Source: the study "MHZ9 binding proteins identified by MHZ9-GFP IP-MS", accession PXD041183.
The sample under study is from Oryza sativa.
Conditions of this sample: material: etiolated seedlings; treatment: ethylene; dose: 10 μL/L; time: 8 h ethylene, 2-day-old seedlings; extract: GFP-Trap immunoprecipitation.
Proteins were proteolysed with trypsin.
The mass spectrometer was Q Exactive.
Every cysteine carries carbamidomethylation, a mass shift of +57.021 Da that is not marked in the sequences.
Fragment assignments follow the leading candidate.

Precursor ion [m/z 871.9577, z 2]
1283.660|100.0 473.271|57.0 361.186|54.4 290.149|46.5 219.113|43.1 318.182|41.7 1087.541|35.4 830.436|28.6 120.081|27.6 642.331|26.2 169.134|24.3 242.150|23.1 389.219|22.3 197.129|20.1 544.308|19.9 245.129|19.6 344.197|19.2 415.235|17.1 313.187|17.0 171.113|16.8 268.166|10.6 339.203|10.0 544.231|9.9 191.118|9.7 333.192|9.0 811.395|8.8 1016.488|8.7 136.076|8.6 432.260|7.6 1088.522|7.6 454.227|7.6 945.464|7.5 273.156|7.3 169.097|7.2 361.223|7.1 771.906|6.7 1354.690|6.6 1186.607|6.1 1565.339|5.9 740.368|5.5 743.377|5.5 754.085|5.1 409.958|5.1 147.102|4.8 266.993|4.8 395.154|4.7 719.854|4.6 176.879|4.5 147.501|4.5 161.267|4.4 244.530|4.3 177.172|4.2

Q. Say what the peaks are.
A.
- y5, 473.271
- y6 +A, 544.308
- y10, 830.436
- y11 +D, 945.464
- y13 +AA, 1087.541
- y14 +V, 1186.607
- y15 +P, 1283.660
- y15^2+, 642.331
- y16 +A, 1354.690
- b2 +FA, 219.113
- b3 +V, 318.182
- b4 +A, 389.219
- a2, 191.118
- a4, 361.223
- AP internal, 169.097
- PV-CO internal, 169.134
- AV internal, 171.113
- PV internal, 197.129
- AVA internal, 242.150
- APV internal, 268.166
- AVAA internal, 313.187
- VAAP internal, 339.203
- PVAAD internal, 454.227
- imm F, 120.081

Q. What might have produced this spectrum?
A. FAVAAPVAADSGAAAPSAAK - firm, 99%

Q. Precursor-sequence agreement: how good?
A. m/z (calc) = 871.9572; error = +0.5 ppm.